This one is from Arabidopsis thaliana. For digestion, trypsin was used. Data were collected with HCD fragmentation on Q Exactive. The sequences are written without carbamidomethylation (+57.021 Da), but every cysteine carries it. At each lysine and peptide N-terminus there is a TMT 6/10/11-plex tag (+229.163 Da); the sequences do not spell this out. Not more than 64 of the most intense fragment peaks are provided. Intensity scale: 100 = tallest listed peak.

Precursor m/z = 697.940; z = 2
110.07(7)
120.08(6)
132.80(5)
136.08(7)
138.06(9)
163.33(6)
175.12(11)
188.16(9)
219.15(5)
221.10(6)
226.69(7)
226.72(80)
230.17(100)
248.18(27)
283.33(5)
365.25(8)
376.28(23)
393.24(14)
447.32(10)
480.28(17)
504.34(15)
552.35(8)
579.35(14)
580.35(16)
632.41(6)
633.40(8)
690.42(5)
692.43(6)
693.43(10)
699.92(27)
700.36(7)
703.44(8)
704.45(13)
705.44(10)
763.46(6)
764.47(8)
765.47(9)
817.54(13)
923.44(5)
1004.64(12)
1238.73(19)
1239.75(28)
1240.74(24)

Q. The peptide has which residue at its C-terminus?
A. K (lysine).

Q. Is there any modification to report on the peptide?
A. None to report.

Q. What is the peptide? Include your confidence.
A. YSVLAQGAK
Estimated confidence: 0.99

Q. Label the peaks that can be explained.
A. 376.28 (y1); 447.32 (y2); 504.34 (y3); 632.41 (y4); 703.44 (y5); 393.24 (b1); 480.28 (b2); 579.35 (b3); 692.43 (b4); 763.46 (b5); 365.25 (a1); 136.08 (imm. Y); 230.17 (intact tag)